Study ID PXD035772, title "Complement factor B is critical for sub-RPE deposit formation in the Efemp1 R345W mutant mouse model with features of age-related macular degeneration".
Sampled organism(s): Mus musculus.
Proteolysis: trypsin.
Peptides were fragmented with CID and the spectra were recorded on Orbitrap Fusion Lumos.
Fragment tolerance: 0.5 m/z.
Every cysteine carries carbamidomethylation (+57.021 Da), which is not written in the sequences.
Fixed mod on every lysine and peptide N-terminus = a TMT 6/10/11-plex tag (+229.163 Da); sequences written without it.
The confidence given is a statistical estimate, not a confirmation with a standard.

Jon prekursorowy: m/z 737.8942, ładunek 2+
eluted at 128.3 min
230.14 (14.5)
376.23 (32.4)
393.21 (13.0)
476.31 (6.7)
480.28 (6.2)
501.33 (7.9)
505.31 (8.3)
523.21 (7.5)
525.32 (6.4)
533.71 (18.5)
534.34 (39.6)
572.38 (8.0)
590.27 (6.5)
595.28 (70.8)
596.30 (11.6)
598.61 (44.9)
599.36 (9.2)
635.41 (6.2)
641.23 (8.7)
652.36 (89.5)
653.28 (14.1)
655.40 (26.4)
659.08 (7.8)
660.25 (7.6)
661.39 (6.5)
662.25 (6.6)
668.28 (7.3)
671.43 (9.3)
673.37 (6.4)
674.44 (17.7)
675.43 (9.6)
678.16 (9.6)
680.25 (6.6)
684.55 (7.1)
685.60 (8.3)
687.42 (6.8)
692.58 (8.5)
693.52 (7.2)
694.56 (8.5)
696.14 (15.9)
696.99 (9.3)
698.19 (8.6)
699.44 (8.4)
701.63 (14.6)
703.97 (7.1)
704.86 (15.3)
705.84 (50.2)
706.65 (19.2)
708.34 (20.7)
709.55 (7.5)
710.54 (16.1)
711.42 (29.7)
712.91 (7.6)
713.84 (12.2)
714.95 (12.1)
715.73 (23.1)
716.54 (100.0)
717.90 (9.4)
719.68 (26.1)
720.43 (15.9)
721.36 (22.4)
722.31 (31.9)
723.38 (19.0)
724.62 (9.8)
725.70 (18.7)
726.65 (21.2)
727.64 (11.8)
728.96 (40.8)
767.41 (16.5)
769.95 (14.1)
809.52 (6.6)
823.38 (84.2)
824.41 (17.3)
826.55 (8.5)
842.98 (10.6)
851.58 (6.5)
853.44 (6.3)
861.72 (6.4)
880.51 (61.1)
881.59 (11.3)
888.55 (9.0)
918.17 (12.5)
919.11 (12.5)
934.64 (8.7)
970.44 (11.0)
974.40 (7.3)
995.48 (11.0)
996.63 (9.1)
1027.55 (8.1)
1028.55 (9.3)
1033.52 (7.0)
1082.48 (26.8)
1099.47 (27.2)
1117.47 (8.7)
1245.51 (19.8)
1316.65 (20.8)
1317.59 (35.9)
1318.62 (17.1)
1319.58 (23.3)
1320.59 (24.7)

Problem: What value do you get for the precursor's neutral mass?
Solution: Neutral mass: 1473.774 Da; formula: (m/z − 1.00728) × 2.

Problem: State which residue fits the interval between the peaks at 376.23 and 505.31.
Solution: The two peaks differ by 129.08; this matches glutamate (E), residue mass 129.04.

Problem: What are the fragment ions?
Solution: 652.36 y3 | 823.38 b5 | 595.28 b3 | 880.51 y5 | 728.96 prec-H2O++ | 376.23 y1 | 1099.47 b7 | 1082.48 y7 | 708.34 b4 | 824.41 b5 isotope | 767.41 y4 | 653.28 y3 isotope | 393.21 b1 | 596.30 b3 isotope | 881.59 y5 isotope | 995.48 y6 | 970.44 b6 | 505.31 y2 | 635.41 y3-NH3 | 480.28 b2

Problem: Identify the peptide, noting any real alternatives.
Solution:
  YSDLDFEK (0.99)

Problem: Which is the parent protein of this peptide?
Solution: Adhesion G protein-coupled receptor B2 (Adgrb2, Q8CGM1), residues 1460 to 1467 (not unique: other genes encoding it, 2).

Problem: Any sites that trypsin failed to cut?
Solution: None were missed.

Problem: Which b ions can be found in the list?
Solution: b1, b2, b3, b4, b5, b6 and b7.